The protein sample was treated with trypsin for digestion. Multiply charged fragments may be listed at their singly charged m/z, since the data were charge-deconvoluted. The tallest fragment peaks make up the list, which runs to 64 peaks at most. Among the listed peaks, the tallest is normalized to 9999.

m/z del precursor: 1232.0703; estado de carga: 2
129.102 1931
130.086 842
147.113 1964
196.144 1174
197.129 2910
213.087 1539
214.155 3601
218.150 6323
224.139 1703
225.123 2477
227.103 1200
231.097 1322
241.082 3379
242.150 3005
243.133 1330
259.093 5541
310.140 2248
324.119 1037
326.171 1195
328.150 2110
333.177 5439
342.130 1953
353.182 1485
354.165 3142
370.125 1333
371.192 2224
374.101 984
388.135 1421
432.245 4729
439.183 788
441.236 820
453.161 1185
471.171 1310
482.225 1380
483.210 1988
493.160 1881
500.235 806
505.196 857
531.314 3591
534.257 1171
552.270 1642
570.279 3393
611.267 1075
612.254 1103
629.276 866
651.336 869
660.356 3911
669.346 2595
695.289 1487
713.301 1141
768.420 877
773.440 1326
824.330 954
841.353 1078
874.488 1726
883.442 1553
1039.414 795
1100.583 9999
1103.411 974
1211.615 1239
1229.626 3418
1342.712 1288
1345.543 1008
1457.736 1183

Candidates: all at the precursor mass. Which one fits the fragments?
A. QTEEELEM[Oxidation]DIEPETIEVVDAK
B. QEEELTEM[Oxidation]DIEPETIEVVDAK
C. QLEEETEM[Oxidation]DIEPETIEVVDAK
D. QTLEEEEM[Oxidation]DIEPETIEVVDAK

Answer: C
Per candidate, the matched b and y ions number 12 for A, 13 for B, 16 for C and 12 for D.

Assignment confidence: very high
Interpreted peaks: y10 1100.583, y2 218.150, EE internal 259.093, y3 333.177, y4 432.245, y6 660.356, a2 214.155, y5 531.314, y11 1229.626, PETIE internal 570.279, EE-H2O internal 241.082, b3-NH3 354.165, b2 242.150, PETIEV internal 669.346, b2-NH3 225.123, PET-H2O internal 310.140, b3 371.192, PET internal 328.150, b4-NH3 483.210, y1 147.113, y1-H2O 129.102, TEM[Oxidation]D internal 493.160, y8 874.488, b2-H2O 224.139, ET-H2O internal 213.087, b3-H2O 353.182, EEE internal 388.135, b4-H2O 482.225, EEE-H2O internal 370.125, LE internal 243.133, y7 773.440, ET internal 231.097, y12 1342.712, y11-H2O 1211.615, EP internal 227.103, y13 1457.736, b6-NH3 713.301, b5-NH3 612.254, b7-H2O 841.353, b5-H2O 611.267, b11-H2O 1345.543, b9-H2O 1103.411, b5 629.276, EM[Oxidation]DI internal 505.196, y1-NH3 130.086, PETI internal 441.236, b4 500.235